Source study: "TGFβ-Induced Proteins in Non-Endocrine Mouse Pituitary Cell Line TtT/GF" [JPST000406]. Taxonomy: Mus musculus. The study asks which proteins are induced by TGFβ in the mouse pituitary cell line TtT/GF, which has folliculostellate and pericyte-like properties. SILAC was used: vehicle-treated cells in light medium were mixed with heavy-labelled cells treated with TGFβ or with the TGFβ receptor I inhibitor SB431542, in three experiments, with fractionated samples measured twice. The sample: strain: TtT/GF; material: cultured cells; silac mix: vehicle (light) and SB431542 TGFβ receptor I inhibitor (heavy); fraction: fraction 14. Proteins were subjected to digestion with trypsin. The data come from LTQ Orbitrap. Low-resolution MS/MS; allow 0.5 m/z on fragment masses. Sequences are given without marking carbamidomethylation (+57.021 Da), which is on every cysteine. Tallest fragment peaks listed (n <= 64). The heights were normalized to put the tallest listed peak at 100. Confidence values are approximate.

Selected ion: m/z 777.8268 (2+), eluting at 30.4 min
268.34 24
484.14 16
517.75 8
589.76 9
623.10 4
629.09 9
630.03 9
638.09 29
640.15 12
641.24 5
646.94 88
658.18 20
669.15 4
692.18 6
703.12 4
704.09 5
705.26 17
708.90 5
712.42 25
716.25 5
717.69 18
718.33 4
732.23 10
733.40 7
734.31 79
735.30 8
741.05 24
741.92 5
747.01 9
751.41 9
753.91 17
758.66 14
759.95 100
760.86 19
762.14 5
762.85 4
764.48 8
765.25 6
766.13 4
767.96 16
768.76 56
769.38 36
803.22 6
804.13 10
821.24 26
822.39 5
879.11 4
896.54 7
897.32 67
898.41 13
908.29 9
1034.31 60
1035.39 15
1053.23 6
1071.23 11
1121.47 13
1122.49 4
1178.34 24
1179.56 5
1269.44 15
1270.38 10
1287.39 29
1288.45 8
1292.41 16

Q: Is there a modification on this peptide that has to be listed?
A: Yes. What should be reported: a heavy SILAC label on R13.

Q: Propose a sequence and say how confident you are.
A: MMNGSHYSYSESR[Label:13C(6)] (prob. 0.99)

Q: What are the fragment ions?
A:
484.14: y_4
517.75: y_8²⁺
589.76: y_10²⁺
640.15: b_6-H2O
646.94: y_11²⁺
658.18: b_6
712.42: y_12²⁺
716.25: y_6-H2O
734.31: y_6
735.30: y_6 M+1
768.76: p-H2O²⁺
803.22: b_7-H2O
804.13: b_7-NH3
821.24: b_7
822.39: b_7 M+1
897.32: y_7
898.41: y_7 M+1
908.29: b_8
1034.31: y_8
1035.39: y_8 M+1
1053.23: b_9-H2O
1071.23: b_9
1121.47: y_9
1122.49: y_9 M+1
1178.34: y_10
1269.44: b_11-H2O
1287.39: b_11
1288.45: b_11 M+1
1292.41: y_11

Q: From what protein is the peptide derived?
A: Parkinson disease protein 7 homolog (Park7, Q99LX0), residues 133 to 145.

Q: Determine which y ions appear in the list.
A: y4, y6, y7, y8, y9, y10, y11 and y12.

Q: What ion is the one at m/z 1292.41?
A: The peak at m/z 1292.41 comes from y_11, that is, the last 11 residues (NGSHYSYSESR), charge 1+.

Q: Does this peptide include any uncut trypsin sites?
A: No missed cleavages.